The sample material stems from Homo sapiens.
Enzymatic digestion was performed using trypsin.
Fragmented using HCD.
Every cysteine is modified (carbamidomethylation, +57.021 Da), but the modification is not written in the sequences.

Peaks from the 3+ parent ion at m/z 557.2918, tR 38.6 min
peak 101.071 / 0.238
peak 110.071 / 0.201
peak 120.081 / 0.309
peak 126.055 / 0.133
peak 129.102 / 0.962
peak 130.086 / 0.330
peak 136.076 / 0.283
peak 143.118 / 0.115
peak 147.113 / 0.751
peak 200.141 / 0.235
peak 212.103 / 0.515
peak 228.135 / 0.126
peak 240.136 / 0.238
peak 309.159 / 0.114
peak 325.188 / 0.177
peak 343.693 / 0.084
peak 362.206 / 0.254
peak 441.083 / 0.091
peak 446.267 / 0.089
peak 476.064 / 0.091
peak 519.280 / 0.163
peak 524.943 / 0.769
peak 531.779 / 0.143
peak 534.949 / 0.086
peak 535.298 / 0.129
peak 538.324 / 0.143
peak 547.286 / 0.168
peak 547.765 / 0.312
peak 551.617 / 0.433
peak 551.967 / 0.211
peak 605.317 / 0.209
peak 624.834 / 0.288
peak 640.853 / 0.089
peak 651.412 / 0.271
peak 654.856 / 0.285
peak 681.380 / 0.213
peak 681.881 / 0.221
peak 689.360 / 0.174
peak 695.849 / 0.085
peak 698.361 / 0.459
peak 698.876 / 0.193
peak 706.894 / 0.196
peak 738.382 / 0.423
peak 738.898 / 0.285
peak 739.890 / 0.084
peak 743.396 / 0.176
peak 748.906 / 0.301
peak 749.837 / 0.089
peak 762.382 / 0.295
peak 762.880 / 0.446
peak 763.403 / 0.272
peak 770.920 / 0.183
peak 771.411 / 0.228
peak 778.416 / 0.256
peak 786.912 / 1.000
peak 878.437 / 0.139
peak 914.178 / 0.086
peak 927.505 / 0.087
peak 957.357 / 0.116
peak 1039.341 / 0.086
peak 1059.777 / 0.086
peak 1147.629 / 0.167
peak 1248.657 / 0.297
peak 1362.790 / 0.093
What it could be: {"PPNLTGYYRFVSQK": "99%"}
Chemical formula: C78H116N20O21 | Calculated monoisotopic mass: 1668.8624 Da | Matched intensity: 60% | Protein match: Retinol-binding protein 5 (RBP5, P82980) | Species: Homo sapiens | Neutral mass: 1668.854 Da
Peak labels: [(147.113, "y1"), (362.206, "y3"), (927.505, "y7"), (1248.657, "y10"), (624.834, "y10²⁺"), (681.380, "y11²⁺"), (738.382, "y12²⁺"), (786.912, "y13²⁺"), (524.943, "y13³⁺"), (309.159, "b3"), (531.779, "b9²⁺"), (605.317, "b10²⁺"), (654.856, "b11²⁺"), (698.361, "b12²⁺"), (762.382, "b13²⁺"), (129.102, "y1-H2O"), (130.086, "y1-NH3"), (778.416, "y13-NH3²⁺"), (689.360, "b12-H2O²⁺"), (551.617, "prec-NH3³⁺"), (325.188, "internal-PNL"), (101.071, "imm. Q"), (120.081, "imm. F"), (136.076, "imm. Y"), (681.881, "y11²⁺ M+1"), (762.880, "b13²⁺ M+1")]